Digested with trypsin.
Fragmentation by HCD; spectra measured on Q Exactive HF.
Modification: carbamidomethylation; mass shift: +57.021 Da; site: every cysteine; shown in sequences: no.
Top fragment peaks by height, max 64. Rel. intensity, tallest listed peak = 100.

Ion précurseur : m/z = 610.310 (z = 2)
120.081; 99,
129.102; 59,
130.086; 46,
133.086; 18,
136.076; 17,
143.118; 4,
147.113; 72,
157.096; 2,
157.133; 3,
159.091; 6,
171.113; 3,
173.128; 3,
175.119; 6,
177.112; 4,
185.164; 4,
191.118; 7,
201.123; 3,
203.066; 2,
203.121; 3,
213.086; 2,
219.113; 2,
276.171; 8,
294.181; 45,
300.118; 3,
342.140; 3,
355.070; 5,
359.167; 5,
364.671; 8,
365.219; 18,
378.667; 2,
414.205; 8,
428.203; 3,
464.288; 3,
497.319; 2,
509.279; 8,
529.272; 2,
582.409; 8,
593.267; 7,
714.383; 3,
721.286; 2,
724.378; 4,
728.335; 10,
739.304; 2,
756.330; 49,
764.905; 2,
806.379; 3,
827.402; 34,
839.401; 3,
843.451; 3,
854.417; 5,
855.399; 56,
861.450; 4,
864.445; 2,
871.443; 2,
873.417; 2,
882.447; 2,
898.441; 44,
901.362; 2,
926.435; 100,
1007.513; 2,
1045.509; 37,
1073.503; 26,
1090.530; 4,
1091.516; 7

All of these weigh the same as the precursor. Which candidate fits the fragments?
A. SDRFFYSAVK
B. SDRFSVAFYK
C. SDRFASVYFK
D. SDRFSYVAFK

Candidate D, SDRFSYVAFK. The b and y ions that match come to 7 for A, 8 for B, 9 for C and 16 for D.

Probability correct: 0.99
What each peak is: imm(F) at 120.081, y1-H2O at 129.102, y1-NH3 at 130.086, imm(Y) at 136.076, int(VA-CO) at 143.118, y1 at 147.113, int(VA) at 171.113, int(AF-CO) at 191.118, b2 at 203.066, int(AF) at 219.113, y2-H2O at 276.171, y2 at 294.181, b3-NH3 at 342.140, b3 at 359.167, y3 at 365.219, b6^2+ at 378.667, b7^2+ at 428.203, y4 at 464.288, y8^2+ at 509.279, b5 at 593.267, y6 at 714.383, a6 at 728.335, b6-NH3 at 739.304, b6 at 756.330, a7 at 827.402, b7 at 855.399, y7 at 861.450, a8 at 898.441, b8 at 926.435, a9 at 1045.509, b9 at 1073.503